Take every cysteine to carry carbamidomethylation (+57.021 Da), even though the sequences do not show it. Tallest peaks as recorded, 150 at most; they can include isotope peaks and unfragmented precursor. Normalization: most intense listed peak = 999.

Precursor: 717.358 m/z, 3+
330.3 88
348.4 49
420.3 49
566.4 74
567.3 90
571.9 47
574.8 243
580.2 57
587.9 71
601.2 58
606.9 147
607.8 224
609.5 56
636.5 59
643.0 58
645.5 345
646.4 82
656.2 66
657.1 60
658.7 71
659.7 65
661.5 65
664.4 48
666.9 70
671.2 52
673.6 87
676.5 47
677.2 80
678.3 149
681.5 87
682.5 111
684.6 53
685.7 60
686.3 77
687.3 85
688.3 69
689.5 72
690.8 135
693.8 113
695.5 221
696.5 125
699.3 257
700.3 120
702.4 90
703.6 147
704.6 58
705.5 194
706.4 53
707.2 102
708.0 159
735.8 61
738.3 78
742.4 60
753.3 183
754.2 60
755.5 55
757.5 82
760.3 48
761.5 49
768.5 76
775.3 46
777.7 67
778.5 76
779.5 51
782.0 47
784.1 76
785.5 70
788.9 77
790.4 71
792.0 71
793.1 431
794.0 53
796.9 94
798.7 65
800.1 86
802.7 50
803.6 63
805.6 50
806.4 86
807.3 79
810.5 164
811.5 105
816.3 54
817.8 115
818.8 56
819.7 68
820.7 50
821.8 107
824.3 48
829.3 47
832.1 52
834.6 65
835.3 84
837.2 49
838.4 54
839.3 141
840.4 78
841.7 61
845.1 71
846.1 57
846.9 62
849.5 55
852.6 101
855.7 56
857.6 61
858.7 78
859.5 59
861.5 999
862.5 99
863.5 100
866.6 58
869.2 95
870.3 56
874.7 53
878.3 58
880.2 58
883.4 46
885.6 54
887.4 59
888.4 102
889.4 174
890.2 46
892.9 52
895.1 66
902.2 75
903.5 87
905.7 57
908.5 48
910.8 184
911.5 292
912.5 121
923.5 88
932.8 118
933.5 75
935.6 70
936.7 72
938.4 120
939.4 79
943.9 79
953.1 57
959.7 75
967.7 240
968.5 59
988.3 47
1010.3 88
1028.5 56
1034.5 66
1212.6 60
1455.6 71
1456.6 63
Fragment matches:
330.3	b3
566.4	b5
567.3	y5
574.8	y14^3
606.9	y10^2 or b15^3
607.8	y15^3
645.5	y16^3
678.3	y6-NH3
695.5	y6
696.5	y6+i
793.1	y13^2
810.5	y7
811.5	y7+i
839.3	b7
840.4	b7+i
852.6	y14-H2O^2
861.5	y14^2
923.5	y8
938.4	b8
939.4	b8+i
967.7	y16^2
1212.6	y10
1455.6	b12
1456.6	b12+i
Putative peptide: SELVHCLVCELDKFSSVK (0.99)
PTMs: only the fixed ones | Elemental formula: C93H152N24O30S2 | Monoisotopic mass: 2149.0548 Da | Backbone bonds with an ion: 10 of 17 | Observed mass: 2149.052 Da | Residues whose order the peaks leave open: S1-E2, C6-L7, C9-E10, F14-K18

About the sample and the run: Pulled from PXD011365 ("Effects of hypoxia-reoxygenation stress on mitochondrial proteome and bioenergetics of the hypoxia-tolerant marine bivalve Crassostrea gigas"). The sample material stems from Magallana gigas. Sample details: material: gill mitochondria; extract: phosphoprotein-enriched mitochondrial proteins. The peptides result from digestion with trypsin. Fragment masses are of low resolution, good to about 0.5 m/z.